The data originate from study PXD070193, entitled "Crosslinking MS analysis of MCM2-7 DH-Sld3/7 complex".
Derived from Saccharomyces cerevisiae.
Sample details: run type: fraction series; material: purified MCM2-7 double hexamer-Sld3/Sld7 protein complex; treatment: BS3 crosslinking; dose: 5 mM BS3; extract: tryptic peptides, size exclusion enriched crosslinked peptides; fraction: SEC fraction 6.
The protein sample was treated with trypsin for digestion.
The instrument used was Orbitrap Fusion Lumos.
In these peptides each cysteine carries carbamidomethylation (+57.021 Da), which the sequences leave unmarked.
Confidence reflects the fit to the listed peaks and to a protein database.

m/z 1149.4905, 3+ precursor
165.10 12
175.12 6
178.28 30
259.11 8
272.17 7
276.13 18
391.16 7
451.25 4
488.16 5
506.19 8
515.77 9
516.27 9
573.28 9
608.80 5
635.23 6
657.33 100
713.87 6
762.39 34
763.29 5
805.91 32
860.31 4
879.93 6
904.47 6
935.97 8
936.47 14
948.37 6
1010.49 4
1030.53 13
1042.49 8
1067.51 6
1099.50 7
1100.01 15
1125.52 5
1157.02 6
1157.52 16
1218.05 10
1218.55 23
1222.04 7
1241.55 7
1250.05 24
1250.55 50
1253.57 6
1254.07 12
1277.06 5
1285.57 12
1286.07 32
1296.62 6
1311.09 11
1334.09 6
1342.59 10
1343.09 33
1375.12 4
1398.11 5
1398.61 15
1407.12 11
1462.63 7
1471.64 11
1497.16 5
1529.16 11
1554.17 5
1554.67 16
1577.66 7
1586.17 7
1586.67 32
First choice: FQDDEQNAGEDDN(-nh3)DIM(ox)SPLPADEEAELQRR
Confidence: 0.70
Peak annotations: y1 at 175.12 | b2-17 at 259.11 | b2 at 276.13 | b3 at 391.16 | y7^2 at 451.25 | int(QDDE) at 488.16 | b4 at 506.19 | y8^2 at 515.77 | y8^2 13C at 516.27 | y9^2 at 573.28 | y10^2 at 608.80 | b5 at 635.23 | y11^2 at 657.33 | y12^2 at 713.87 | y13^2 at 762.39 | b6 at 763.29 | y14^2 at 805.91 | b7-17 at 860.31 | y16^2 at 935.97 | y16^2 13C at 936.47 | b8 at 948.37 | y8 at 1030.53 | y19-64^2 at 1067.51 | y19^2 at 1099.50 | y19^2 13C at 1100.01 | y20^2 at 1157.02 | y22-64^2 at 1218.05 | y22-64^2 13C at 1218.55 | y22-17^2 at 1241.55 | y22^2 at 1250.05 | y22^2 13C at 1250.55 | y23-64^2 at 1253.57 | y23-64^2 13C at 1254.07 | y23-17^2 at 1277.06 | y23^2 at 1285.57 | y23^2 13C at 1286.07 | y11-17 at 1296.62 | y24-17^2 at 1334.09 | y24^2 at 1342.59 | y25-17^2 at 1398.11 | y25-17^2 13C at 1398.61 | y26-17^2 at 1462.63 | y28-64^2 at 1554.17 | y28-64^2 13C at 1554.67 | y28-17^2 at 1577.66 | y28^2 at 1586.17